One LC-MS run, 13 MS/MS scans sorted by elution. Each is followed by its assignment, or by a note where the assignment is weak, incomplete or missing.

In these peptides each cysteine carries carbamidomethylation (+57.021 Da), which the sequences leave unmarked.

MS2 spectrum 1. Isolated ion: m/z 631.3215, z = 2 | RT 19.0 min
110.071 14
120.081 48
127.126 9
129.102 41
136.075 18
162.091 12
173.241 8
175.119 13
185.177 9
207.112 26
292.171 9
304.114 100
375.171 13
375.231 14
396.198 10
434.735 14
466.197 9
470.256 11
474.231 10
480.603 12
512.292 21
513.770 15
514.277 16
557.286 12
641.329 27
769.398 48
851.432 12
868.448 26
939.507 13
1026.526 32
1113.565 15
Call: FSSAVQEHLSR via the M+1 peak (99%)
Intensity explained: 61%
Cleavages seen: 9 of 10
Peak labels: 110.071: imm H, 120.081: imm F, 175.119: y1, 207.112: a2, 375.171: b4-H2O, 375.231: y3, 434.735: y7++, 470.256: y8++, 474.231: b5-H2O, 512.292: y4, 513.770: y9++, 557.286: y10++, 641.329: y5, 769.398: y6, 851.432: y7-NH3, 868.448: y7, 939.507: y8, 1026.526: y9, 1113.565: y10

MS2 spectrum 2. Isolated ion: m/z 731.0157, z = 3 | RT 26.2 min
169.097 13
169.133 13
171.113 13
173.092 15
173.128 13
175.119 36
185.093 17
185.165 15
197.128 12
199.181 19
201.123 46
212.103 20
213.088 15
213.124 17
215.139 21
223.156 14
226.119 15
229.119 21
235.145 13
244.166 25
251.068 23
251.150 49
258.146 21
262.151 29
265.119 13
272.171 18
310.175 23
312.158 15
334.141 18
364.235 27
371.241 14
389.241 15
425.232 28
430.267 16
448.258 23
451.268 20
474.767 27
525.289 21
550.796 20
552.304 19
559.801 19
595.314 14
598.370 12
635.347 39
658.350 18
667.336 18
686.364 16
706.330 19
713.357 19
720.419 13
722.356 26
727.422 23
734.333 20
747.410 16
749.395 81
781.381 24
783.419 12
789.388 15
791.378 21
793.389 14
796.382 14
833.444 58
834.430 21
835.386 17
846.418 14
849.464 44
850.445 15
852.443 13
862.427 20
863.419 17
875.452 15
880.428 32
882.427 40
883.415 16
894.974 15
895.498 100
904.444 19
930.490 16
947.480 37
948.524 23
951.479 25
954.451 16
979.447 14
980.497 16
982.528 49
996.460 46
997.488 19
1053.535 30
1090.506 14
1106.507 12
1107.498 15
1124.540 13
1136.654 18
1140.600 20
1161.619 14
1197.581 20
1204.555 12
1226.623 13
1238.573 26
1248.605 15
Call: LHISPSNMANQNTNDYLEK via the M+2 peak (99%)
Intensity explained: 27%
Cleavages seen: 14 of 18
Peak labels: 223.156: a2, 251.150: b2, 258.146: y2-H2O, 364.235: b3, 389.241: y3, 451.268: b4, 552.304: y4, 635.347: b6, 667.336: y5, 749.395: b7, 781.381: y6, 852.443: a8, 862.427: b8-H2O, 863.419: b8-NH3, 880.428: b8, 882.427: y7, 951.479: b9, 979.447: y8-NH3, 996.460: y8, 1106.507: y9-H2O, 1107.498: y9-NH3, 1124.540: y9, 1238.573: y10

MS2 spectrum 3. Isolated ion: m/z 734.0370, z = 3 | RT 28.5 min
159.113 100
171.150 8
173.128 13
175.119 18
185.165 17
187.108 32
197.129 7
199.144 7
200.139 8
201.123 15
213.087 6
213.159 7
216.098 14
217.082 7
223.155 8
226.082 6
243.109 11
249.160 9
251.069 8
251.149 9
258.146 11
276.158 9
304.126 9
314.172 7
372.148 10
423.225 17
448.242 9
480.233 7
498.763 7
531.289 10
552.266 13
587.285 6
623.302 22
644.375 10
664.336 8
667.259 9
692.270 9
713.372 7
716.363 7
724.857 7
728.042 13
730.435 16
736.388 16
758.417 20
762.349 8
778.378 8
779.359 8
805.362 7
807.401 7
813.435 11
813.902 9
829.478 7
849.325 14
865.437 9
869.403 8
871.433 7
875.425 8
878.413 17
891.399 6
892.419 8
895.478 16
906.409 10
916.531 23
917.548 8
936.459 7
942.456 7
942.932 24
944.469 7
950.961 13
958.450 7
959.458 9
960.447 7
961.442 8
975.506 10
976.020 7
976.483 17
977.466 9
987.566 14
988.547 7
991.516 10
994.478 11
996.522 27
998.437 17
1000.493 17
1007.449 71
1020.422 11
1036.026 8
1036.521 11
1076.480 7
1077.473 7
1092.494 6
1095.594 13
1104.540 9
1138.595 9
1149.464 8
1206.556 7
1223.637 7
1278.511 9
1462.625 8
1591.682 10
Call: KAVCDTSLTQVTHNIEAVGR via the M+1 peak (90%)
Intensity explained: 26%
Cleavages seen: 14 of 19
Peak labels: 175.119: y1, 200.139: b2, 314.172: y6-NH3++, 448.242: y8++, 480.233: b9-NH3++, 498.763: y9++, 531.289: y5, 644.375: y6, 728.042: precursor-NH3+++, 758.417: y7, 762.349: b7, 778.378: b14++, 813.435: y15++, 875.425: b8, 895.478: y8, 942.456: y17-NH3++, 950.961: y17++, 958.450: b9-H2O, 959.458: b9-NH3, 975.506: b18-H2O++, 976.483: b9, 996.522: y9, 1000.493: y18++, 1036.026: y19++, 1036.521: y19++ M+1, 1095.594: y10, 1104.540: b10, 1223.637: y11

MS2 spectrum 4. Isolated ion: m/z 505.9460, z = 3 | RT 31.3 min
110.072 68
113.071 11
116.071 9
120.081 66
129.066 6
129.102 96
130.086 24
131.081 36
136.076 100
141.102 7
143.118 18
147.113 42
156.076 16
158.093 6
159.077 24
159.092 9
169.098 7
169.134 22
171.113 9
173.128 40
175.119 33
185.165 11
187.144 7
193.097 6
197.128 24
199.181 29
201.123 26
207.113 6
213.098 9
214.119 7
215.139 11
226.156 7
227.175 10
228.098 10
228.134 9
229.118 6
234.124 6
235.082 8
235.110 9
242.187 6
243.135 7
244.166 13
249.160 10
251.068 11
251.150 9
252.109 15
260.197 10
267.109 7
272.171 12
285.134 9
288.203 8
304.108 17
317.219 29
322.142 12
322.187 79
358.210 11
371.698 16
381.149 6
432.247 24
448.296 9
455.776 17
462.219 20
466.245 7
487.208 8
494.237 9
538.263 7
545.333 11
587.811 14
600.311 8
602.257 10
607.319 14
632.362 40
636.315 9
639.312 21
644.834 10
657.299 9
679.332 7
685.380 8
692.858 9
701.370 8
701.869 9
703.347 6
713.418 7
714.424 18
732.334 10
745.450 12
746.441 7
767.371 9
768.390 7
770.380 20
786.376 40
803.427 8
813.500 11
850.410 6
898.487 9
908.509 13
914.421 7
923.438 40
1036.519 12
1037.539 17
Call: ILNHEYLSIDGLK via the M+1 peak (99%)
Intensity explained: 38%
Cleavages seen: 12 of 12
Peak labels: 110.072: imm H, 129.102: y1-H2O, 130.086: y1-NH3, 136.076: imm Y, 147.113: y1, 199.181: a2, 227.175: b2, 242.187: y2-H2O, 260.197: y2, 317.219: y3, 381.149: int(NHE), 432.247: y4, 494.237: int(LNHE), 545.333: y5, 587.811: y10++, 607.319: b5, 632.362: y6, 636.315: y11-NH3++, 644.834: y11++, 692.858: y12-NH3++, 701.370: y12++, 701.869: y12++ M+1, 745.450: y7, 770.380: b6, 908.509: y8, 1037.539: y9

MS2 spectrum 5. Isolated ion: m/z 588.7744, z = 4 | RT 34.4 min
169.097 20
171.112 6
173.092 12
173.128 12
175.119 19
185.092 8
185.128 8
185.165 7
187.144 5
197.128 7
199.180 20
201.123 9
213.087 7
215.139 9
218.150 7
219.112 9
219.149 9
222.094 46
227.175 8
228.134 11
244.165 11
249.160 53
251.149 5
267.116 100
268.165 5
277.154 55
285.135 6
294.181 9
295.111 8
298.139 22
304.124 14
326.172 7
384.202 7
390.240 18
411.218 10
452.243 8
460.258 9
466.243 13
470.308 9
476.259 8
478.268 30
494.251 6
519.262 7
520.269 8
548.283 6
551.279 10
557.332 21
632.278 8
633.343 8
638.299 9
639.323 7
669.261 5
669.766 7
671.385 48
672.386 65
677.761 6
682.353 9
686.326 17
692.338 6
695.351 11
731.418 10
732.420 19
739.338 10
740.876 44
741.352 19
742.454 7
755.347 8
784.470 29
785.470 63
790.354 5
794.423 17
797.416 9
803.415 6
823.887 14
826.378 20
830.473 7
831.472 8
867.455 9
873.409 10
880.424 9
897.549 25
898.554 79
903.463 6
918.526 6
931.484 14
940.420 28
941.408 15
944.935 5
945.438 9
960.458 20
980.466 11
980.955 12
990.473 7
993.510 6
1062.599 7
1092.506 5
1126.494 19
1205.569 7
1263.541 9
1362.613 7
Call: MYPAELHFVHWNSTCPSFK via the M+1 peak (99%)
Intensity explained: 29%
Cleavages seen: 15 of 18
Peak labels: 267.116: a2, 277.154: y2-NH3, 294.181: y2, 295.111: b2, 298.139: int(PAE), 384.202: int(HFV), 460.258: y4-H2O, 478.268: y4, 548.283: int(PAELH), 632.278: y10++, 638.299: y5, 686.326: y17+++, 695.351: int(PAELHF), 739.338: y6, 755.347: y12++, 823.887: y13++, 826.378: y7, 880.424: y14++, 940.420: y8, 944.935: y15++, 945.438: y15++ M+1, 980.466: y16++, 1126.494: y9, 1263.541: y10, 1362.613: y11

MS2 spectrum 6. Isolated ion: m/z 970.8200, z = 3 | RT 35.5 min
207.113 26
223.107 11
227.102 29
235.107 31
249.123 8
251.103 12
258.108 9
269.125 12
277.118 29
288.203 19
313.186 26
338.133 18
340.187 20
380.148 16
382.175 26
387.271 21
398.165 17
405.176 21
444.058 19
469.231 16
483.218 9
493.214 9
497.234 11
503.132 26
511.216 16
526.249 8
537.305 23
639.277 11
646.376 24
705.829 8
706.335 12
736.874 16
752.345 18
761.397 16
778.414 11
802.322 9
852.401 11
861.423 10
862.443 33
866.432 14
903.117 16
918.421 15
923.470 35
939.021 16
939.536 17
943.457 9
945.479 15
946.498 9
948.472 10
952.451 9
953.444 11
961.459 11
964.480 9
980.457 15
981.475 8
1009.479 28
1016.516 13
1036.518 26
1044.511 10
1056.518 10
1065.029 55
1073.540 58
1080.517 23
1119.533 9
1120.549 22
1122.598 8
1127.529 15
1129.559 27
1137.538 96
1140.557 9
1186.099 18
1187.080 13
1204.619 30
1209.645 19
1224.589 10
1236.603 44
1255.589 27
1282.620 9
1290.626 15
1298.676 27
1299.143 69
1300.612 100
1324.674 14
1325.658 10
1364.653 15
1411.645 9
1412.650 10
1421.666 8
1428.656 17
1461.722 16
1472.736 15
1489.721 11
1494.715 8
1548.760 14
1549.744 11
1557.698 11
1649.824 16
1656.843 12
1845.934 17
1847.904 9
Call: AIQPELEGPEPVTSHDSSTNGLINYIK via the M+1 peak (99%)
Intensity explained: 27%
Cleavages seen: 13 of 26
Peak labels: 313.186: b3, 340.187: int(PEL), 469.231: int(PELE), 526.249: int(PELEG), 537.305: y4, 866.432: y16-NH3++, 923.470: y17++, 964.480: precursor-H2O+++, 1036.518: y19++, 1056.518: y20-NH3++, 1065.029: y20++, 1120.549: y21-H2O++, 1122.598: y10, 1129.559: y21++, 1186.099: y22++, 1187.080: b23++, 1209.645: y11, 1290.626: y24-NH3++, 1299.143: y24++, 1324.674: y12, 1461.722: y13, 1548.760: y14, 1649.824: y15, 1845.934: y17

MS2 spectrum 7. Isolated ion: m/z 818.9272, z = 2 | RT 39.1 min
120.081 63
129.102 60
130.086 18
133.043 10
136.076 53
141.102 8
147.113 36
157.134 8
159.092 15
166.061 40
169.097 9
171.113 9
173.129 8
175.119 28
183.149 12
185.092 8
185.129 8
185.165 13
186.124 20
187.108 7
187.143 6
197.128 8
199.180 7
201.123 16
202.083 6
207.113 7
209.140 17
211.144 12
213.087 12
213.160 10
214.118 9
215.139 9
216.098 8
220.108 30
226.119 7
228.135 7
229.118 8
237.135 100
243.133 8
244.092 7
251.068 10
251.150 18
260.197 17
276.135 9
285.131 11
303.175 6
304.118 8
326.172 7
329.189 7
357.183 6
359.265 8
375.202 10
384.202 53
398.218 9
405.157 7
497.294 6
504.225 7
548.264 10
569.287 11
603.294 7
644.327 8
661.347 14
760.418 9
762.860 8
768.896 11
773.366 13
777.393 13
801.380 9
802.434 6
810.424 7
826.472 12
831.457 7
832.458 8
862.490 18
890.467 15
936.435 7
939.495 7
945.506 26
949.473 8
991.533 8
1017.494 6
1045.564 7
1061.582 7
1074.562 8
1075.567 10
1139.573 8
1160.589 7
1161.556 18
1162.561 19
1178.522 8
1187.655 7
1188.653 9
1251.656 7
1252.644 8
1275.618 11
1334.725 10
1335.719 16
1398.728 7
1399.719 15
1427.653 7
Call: VHFLM[Oxidation]EPFCVVLK via the M+2 peak (99%)
Intensity explained: 38%
Cleavages seen: 9 of 12
Peak labels: 120.081: imm F, 129.102: y1-H2O, 130.086: y1-NH3, 133.043: imm C(cam), 147.113: y1, 209.140: a2, 237.135: b2, 260.197: y2, 359.265: y3, 384.202: b3, 398.218: int(HFL), 497.294: b4, 603.294: int(PFCVV), 644.327: b5, 773.366: b6, 862.490: y7, 991.533: y8, 1017.494: b8, 1187.655: y10-CH4SO, 1188.653: y10-CH4SO M+1, 1251.656: y10, 1334.725: y11-CH4SO, 1335.719: y11-CH4SO M+1, 1398.728: y11

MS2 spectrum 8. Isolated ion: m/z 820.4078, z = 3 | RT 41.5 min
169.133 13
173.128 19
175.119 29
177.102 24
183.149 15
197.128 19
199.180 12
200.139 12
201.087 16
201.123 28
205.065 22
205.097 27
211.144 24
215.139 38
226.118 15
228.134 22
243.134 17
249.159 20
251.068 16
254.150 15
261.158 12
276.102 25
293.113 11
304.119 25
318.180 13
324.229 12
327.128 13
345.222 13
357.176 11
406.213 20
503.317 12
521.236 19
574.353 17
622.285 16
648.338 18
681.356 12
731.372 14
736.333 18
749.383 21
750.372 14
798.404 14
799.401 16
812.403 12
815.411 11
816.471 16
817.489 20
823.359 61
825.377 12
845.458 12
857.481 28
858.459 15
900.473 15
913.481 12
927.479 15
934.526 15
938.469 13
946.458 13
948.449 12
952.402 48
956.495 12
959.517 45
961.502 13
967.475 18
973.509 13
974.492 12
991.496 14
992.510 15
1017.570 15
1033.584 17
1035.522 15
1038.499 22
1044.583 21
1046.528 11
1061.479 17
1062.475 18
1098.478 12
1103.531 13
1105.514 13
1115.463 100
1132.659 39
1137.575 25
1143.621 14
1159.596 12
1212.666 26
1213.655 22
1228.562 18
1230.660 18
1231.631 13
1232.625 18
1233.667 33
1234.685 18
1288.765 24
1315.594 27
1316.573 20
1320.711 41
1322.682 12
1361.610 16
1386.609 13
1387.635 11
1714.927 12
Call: ADKYGITPLLASIYESNTDCVK via the M+1 peak (99%)
Intensity explained: 28%
Cleavages seen: 13 of 21
Peak labels: 324.229: int(PLL), 406.213: y3, 521.236: y4, 622.285: y5, 648.338: b6, 731.372: b7-H2O, 736.333: y6, 749.383: b7, 823.359: y7, 952.402: y8, 959.517: b9, 1115.463: y9, 1143.621: b11, 1212.666: b12-H2O, 1213.655: b12-NH3, 1228.562: y10, 1230.660: b12, 1315.594: y11, 1386.609: y12

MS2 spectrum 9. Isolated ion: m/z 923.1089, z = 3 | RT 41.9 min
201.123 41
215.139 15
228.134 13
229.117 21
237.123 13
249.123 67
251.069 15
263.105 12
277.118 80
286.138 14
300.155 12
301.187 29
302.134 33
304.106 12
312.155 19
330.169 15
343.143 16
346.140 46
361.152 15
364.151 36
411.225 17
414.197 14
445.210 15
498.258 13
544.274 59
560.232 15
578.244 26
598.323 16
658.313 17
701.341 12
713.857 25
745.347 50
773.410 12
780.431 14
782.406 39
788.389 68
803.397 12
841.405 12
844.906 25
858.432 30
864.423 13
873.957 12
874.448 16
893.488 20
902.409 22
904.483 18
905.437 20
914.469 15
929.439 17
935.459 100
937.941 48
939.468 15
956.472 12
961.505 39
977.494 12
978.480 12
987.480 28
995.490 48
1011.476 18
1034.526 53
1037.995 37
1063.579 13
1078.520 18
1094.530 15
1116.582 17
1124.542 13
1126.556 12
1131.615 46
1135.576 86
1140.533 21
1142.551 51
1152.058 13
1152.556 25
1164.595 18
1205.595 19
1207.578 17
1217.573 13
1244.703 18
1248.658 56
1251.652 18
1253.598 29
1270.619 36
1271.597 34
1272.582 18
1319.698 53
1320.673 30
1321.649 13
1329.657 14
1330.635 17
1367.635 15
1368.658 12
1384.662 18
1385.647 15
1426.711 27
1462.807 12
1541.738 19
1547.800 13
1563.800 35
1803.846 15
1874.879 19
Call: FESVDITVADFDGVQFHISNPNGEK via the M+2 peak (99%)
Intensity explained: 41%
Cleavages seen: 18 of 24
Peak labels: 249.123: a2, 277.118: b2, 286.138: int(VAD), 302.134: int(SVD), 312.155: int(DIT-H2O), 330.169: int(DIT), 346.140: b3-H2O, 364.151: b3, 445.210: b4-H2O, 544.274: y5, 560.232: b5-H2O, 578.244: b5, 658.313: y6, 713.857: y13++, 745.347: y7, 841.405: y8-NH3, 844.906: y15++, 858.432: y8, 902.409: y16++, 937.941: y17++, 977.494: y9-H2O, 987.480: y18++, 995.490: y9, 1037.995: y19++, 1094.530: y20++, 1124.542: y10-H2O, 1142.551: y10, 1152.058: y21++, 1152.556: y21++ M+1, 1253.598: y11-NH3, 1270.619: y11, 1426.711: y13, 1541.738: y14, 1803.846: y16, 1874.879: y17

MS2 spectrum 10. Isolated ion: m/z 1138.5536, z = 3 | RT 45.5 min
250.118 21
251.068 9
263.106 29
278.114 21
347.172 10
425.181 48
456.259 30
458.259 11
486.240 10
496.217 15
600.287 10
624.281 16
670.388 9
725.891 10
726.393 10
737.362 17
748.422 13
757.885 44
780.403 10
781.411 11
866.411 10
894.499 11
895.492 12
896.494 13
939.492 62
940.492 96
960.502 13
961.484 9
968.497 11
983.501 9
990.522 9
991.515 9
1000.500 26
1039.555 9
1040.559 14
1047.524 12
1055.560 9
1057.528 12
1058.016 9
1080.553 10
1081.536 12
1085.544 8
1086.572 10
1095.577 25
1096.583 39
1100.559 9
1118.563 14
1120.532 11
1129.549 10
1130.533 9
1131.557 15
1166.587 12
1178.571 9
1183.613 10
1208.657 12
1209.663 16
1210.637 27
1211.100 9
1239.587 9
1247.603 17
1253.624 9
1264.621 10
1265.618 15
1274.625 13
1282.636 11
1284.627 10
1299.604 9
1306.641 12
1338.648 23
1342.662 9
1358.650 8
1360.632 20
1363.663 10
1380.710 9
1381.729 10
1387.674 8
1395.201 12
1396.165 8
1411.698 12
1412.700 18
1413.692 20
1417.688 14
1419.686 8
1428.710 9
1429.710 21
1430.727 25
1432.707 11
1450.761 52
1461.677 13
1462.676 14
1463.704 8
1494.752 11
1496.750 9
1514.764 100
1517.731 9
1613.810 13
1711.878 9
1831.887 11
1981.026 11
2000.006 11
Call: NYFAQIEQSAFNPASMVPGIEASPDKM[Oxidation]LQGR via the M+1 peak (98%)
Intensity explained: 46%
Cleavages seen: 18 of 30
Peak labels: 250.118: a2, 278.114: b2, 347.172: int(FAQ), 425.181: b3, 456.259: y4-NH3, 486.240: int(PASMV), 496.217: b4, 624.281: b5, 725.891: y14-CH4SO++, 726.393: y14-CH4SO++ M+1, 737.362: b6, 748.422: y6, 757.885: y14++, 866.411: b7, 896.494: y8-CH4SO, 960.502: y8, 968.497: y19-CH4SO++, 1000.500: y19++, 1047.524: y9, 1057.528: y20++, 1100.559: y10-H2O, 1118.563: y10, 1166.587: y22++, 1183.613: y11-CH4SO, 1247.603: y11, 1265.618: y24-NH3++, 1299.604: b11, 1306.641: y25-CH4SO++, 1338.648: y25++, 1342.662: y12-H2O, 1395.201: y26++, 1417.688: y13, 1450.761: y14-CH4SO, 1461.677: b27-H2O++, 1494.752: y28++, 1496.750: y14-H2O, 1514.764: y14, 1613.810: y15, 1831.887: y17, 2000.006: y19

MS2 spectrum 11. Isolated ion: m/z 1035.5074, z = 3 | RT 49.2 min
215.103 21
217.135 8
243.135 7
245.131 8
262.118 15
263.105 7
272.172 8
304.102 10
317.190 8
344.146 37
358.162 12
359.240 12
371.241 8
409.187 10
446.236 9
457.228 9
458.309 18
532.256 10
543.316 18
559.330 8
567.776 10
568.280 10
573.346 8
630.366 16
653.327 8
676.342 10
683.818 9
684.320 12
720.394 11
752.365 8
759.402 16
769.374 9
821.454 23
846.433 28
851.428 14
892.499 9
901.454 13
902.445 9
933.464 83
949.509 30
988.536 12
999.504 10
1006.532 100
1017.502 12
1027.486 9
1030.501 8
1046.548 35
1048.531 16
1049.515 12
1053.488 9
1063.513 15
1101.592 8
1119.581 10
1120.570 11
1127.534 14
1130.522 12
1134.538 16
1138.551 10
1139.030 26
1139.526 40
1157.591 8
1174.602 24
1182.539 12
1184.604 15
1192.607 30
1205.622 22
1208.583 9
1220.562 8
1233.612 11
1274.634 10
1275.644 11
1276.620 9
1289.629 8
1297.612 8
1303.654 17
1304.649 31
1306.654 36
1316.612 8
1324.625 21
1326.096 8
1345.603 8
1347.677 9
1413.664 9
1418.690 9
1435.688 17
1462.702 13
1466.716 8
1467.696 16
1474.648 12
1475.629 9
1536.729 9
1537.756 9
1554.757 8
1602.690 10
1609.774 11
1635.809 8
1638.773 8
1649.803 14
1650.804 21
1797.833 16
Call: VAPFVSHYFANAYSLENWGGATFDVALR via the M+2 peak (99%)
Intensity explained: 35%
Cleavages seen: 19 of 27
Peak labels: 359.240: y3, 458.309: y4, 573.346: y5, 720.394: y6, 769.374: b14-NH3++, 821.454: y7, 892.499: y8, 901.454: b8, 949.509: y9, 988.536: y10-H2O, 1006.532: y10, 1030.501: b9-H2O, 1048.531: b9, 1119.581: b10, 1174.602: y11-H2O, 1192.607: y11, 1233.612: b11, 1289.629: y12-NH3, 1304.649: b12, 1306.654: y12, 1418.690: y13-NH3, 1435.688: y13, 1466.716: y26++, 1467.696: b13, 1536.729: b14-H2O, 1554.757: b14, 1635.809: y15, 1649.803: b15-H2O, 1650.804: b15-NH3

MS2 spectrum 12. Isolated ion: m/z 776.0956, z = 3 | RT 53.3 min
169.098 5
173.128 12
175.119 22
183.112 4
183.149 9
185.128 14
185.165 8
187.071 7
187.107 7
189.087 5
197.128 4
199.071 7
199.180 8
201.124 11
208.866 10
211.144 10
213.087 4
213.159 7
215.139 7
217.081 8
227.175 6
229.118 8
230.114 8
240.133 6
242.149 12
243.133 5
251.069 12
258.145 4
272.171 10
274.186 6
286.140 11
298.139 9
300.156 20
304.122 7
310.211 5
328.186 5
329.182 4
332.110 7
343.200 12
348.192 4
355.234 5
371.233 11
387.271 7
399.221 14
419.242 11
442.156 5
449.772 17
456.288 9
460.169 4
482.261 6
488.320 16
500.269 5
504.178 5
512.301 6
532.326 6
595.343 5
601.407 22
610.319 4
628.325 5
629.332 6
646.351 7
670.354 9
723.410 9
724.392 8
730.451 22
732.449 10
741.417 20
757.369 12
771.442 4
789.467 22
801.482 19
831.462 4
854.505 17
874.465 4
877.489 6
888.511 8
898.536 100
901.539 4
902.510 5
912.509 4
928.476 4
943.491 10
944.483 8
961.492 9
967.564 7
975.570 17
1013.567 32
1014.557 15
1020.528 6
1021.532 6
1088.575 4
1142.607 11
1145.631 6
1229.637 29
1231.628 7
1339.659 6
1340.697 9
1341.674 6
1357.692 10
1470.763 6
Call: IADVLTQLLQSEDPAEITIVR via the M+2 peak (50%); or IADVLTQLLQSEDPAELTIVR via the M+2 peak (50%)
Peak labels for the first candidate: 169.098: int(PA), 175.119: y1, 185.128: b2, 185.165: int(VL-CO), 187.071: int(AD), 189.087: int(SE-CO), 197.128: int(LT-H2O), 199.071: int(SE-H2O), 199.180: int(LL-CO), 213.087: int(DP), 213.159: int(VL), 215.139: int(LT), 217.081: int(SE), 227.175: int(LL), 230.114: int(TQ), 242.149: int(QL), 243.133: int(EI), 274.186: y2, 286.140: int(ADV), 298.139: int(PAE), 300.156: b3, 328.186: int(DVL), 329.182: int(LQS), 332.110: int(SED), 343.200: int(LTQ), 355.234: int(QLL), 387.271: y3, 399.221: b4, 449.772: y8++, 460.169: int(QSED), 488.320: y4, 512.301: b5, 595.343: b6-H2O, 601.407: y5, 670.354: y12-H2O++, 723.410: b7-H2O, 724.392: b7-NH3, 730.451: y6, 741.417: b7, 801.482: y7, 854.505: b8, 898.536: y8, 967.564: b9, 1013.567: y9, 1142.607: y10, 1229.637: y11, 1357.692: y12, 1470.763: y13

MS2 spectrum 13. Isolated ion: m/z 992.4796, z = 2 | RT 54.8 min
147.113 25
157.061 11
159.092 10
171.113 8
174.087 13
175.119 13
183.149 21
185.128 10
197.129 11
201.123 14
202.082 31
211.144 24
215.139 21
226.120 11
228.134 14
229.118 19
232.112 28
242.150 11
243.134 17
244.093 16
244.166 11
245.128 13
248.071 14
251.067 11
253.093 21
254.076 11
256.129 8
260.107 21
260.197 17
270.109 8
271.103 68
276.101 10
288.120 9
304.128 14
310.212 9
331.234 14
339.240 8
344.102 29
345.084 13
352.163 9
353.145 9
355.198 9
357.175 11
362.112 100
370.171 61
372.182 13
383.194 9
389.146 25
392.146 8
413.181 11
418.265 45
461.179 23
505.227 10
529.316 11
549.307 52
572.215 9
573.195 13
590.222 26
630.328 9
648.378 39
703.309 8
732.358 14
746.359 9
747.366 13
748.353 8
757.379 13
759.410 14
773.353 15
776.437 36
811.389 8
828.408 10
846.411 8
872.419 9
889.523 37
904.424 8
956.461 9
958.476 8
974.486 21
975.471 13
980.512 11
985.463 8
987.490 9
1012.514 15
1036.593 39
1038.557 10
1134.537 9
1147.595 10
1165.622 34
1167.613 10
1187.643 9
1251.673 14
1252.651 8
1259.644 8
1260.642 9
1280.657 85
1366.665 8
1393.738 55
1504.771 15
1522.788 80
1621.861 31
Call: NSCVELDEFLQVMSAIK via the M+1 peak (99%)
Intensity explained: 58%
Cleavages seen: 15 of 16
Peak labels: 147.113: y1, 174.087: a2, 185.128: int(AI), 201.123: int(VE-CO), 202.082: b2, 215.139: int(EL-CO), 228.134: int(QV), 229.118: int(VE), 232.112: int(CV-CO), 242.150: int(LQ), 243.134: int(EL), 248.071: int(SC), 260.107: int(CV), 260.197: y2, 331.234: y3, 344.102: b3-H2O, 345.084: b3-NH3, 362.112: b3, 389.146: int(CVE), 392.146: int(DEF), 418.265: y4, 461.179: b4, 505.227: int(LDEF), 549.307: y5, 572.215: b5-H2O, 573.195: b5-NH3, 590.222: b5, 648.378: y6, 703.309: b6, 759.410: y7-NH3, 776.437: y7, 889.523: y8, 1036.593: y9, 1165.622: y10, 1280.657: y11, 1393.738: y12, 1504.771: y13-H2O, 1522.788: y13, 1621.861: y14

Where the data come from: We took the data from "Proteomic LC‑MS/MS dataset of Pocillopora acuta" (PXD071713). The sample was obtained from Pocillopora acuta. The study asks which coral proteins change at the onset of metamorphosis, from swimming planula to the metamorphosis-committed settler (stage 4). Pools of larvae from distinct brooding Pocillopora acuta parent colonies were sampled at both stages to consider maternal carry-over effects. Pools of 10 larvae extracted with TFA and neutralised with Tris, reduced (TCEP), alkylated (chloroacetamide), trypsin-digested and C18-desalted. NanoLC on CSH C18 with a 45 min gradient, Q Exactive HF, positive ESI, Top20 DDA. The sample: material: whole larvae (pool of 10); time: stage 4 settler. The enzyme used for digestion was trypsin. Which instrument and fragmentation? Q Exactive HF and HCD.